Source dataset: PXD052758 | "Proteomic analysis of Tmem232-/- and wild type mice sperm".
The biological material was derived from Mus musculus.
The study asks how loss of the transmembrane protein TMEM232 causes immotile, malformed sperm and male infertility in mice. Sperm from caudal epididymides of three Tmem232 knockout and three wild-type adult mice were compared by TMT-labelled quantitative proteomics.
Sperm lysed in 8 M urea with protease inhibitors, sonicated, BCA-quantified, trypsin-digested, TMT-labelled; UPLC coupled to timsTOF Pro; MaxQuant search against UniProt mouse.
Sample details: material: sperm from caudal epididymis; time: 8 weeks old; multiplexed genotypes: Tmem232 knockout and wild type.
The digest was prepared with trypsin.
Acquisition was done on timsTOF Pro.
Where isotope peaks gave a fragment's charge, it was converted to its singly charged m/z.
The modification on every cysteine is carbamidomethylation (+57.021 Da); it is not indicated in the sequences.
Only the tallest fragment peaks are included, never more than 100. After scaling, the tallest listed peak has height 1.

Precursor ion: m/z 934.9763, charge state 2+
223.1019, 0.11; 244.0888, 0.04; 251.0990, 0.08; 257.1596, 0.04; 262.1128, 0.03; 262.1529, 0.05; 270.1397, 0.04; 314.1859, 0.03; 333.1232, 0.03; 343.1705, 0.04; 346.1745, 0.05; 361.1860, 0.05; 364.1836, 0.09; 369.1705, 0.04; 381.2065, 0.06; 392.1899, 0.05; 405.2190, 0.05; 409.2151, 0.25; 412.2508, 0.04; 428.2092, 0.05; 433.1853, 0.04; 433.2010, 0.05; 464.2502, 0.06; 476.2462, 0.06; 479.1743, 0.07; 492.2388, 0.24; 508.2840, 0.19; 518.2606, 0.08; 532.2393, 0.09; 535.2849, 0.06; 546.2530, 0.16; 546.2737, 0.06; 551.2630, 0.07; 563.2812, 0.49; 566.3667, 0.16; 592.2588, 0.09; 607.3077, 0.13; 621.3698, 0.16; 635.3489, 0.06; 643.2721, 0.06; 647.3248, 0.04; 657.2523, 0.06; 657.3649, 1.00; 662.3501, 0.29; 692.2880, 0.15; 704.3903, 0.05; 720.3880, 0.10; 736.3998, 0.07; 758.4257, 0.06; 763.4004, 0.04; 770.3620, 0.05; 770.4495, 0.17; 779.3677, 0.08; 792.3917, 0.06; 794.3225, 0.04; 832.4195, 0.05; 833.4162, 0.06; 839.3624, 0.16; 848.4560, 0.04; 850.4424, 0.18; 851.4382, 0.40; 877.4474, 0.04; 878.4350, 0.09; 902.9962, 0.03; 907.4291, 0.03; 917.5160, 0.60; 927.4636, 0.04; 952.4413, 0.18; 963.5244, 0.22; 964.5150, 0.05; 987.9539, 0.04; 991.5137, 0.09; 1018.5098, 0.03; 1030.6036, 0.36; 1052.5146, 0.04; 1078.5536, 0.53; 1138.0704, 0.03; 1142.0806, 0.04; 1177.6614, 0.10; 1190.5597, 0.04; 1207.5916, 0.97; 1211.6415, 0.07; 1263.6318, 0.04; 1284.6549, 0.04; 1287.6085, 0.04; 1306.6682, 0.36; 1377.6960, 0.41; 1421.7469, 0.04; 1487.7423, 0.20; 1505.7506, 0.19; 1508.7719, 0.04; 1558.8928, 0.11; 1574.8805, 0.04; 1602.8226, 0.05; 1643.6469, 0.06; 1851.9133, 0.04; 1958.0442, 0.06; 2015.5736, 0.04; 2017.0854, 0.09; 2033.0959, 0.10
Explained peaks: 262.1529 [y2], 409.2151 [y3], 508.2840 [y4], 621.3698 [y5], 736.3998 [y6], 850.4424 [y7], 963.5244 [y8], 1078.5536 [y9], 1207.5916 [y10], 1306.6682 [y11], 1377.6960 [y12], 1505.7506 [y13], 251.0990 [b2], 364.1836 [b3], 492.2388 [b4], 563.2812 [b5], 662.3501 [b6], 392.1899 [y3-NH3], 832.4195 [y7-H2O], 833.4162 [y7-NH3], 1190.5597 [y10-NH3], 1487.7423 [y13-H2O], 346.1745 [b3-H2O], 546.2530 [b5-NH3], 464.2502 [a4], 535.2849 [a5], 412.2508 [internal IQAV], 428.2092 [internal QAVE], 476.2462 [internal YIQA]
Matches:
#1 SYIQAVEDLNDLVFSR (0.99)
Elemental formula: C83H129N21O28
Calculated monoisotopic mass: 1867.9316 Da
Bonds covered: 13 of 15
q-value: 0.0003
Protein match: Cytochrome P450 4A12A (Cyp4a12a, Q91WL5)
Residues: 214-229
Taxon: Mus musculus
Order not fixed by the main ion series: S1-Y2, S15-R16